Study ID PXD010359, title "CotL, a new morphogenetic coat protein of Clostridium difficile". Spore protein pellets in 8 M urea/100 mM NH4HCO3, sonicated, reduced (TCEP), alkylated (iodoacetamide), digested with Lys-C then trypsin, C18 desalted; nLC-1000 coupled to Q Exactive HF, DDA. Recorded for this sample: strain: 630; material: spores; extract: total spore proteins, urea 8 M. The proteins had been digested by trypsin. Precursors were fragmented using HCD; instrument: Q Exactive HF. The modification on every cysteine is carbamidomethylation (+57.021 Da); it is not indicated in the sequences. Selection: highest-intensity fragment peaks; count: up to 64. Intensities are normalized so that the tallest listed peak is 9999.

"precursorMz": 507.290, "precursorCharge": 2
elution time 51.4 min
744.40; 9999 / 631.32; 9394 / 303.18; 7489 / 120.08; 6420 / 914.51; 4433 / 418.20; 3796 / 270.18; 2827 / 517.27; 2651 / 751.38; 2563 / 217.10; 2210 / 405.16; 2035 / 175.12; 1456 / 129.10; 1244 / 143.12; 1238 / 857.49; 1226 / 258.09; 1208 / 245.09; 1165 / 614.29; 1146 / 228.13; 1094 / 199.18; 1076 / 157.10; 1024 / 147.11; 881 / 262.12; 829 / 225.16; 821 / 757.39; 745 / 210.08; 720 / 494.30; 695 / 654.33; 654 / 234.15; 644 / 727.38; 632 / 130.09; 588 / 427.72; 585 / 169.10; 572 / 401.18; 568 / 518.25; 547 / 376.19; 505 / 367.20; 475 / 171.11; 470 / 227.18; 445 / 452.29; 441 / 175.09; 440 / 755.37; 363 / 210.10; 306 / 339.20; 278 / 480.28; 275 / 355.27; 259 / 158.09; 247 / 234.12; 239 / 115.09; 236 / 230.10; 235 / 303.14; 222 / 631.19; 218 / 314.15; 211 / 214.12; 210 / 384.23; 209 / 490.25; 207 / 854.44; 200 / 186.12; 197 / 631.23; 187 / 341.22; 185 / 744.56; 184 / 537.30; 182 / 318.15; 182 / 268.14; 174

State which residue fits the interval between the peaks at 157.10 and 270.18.
Here the gap is 113.08, a match for leucine or isoleucine (L/I) with its residue mass of 113.08.

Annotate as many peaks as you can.
mz,ion
175.12,y1
303.18,y3
418.20,y4
517.27,y5
631.32,y6
744.40,y7
857.49,y8
914.51,y9
157.10,b2
270.18,b3
158.09,y1-NH3
401.18,y4-NH3
614.29,y6-NH3
727.38,y7-NH3
480.28,b5-NH3
129.10,a2
143.12,int GI-CO
171.11,int GI
186.12,int NV-CO
199.18,int IL-CO
214.12,int NV
227.18,int IL
228.13,int LN

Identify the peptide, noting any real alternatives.
VGILNVDGAR
Confidence: near certain
Alternative assignments: none found